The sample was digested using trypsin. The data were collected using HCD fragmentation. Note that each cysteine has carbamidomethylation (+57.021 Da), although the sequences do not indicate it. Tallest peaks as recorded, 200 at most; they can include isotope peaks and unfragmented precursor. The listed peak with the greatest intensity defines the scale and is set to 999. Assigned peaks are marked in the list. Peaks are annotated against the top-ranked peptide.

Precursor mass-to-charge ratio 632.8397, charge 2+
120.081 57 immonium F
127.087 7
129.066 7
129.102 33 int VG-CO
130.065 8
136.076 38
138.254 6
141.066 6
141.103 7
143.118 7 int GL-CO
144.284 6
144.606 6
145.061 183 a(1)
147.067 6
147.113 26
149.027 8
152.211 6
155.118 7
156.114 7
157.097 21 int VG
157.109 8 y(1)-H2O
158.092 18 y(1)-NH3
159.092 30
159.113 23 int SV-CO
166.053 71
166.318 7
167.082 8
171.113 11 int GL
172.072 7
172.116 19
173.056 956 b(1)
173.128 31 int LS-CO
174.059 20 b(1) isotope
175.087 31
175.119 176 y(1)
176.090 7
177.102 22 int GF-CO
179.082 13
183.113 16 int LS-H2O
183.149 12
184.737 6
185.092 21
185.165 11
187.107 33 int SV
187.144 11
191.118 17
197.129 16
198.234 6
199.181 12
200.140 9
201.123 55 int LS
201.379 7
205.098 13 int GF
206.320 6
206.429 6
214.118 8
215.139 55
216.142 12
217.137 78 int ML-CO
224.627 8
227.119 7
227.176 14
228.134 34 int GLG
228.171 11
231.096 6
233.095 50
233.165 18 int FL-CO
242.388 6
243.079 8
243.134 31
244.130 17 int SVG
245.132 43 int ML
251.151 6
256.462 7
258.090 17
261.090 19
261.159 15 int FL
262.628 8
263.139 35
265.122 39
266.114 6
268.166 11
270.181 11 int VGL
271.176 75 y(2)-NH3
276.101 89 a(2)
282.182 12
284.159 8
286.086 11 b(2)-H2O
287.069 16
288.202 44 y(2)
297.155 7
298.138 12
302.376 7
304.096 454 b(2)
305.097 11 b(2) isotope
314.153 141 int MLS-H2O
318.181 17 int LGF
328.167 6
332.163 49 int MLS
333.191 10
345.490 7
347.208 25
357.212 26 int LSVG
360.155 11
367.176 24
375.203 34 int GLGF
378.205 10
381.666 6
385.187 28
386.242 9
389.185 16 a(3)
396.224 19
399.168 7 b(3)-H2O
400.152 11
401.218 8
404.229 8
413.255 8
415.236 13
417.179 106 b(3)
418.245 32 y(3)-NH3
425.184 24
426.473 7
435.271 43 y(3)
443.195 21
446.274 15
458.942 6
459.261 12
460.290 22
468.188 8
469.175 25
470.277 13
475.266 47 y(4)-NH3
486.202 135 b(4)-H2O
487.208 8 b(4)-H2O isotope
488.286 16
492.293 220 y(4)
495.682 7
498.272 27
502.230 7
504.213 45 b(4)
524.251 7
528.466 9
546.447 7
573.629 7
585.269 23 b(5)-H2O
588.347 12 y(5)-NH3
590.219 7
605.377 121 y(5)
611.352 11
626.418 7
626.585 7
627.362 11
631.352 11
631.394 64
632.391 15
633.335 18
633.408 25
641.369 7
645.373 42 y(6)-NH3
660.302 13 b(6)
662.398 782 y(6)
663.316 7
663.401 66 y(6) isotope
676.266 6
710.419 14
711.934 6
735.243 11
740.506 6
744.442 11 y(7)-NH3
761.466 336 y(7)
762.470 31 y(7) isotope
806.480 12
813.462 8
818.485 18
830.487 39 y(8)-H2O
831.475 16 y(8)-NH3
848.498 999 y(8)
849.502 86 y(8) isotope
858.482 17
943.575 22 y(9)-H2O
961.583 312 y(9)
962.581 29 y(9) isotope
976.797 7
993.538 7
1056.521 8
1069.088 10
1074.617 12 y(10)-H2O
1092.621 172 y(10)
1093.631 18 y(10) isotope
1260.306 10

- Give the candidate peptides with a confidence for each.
  [+43.0058]-EMLSVGLGFLR
ID confidence: 99%

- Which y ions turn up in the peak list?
  y1, y2, y3, y4, y5, y6, y7, y8, y9 and y10.

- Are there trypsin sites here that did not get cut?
  There are none.

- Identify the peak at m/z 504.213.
  m/z 504.213 represents b(4), namely the first 4 residues (EMLS), charge 1+.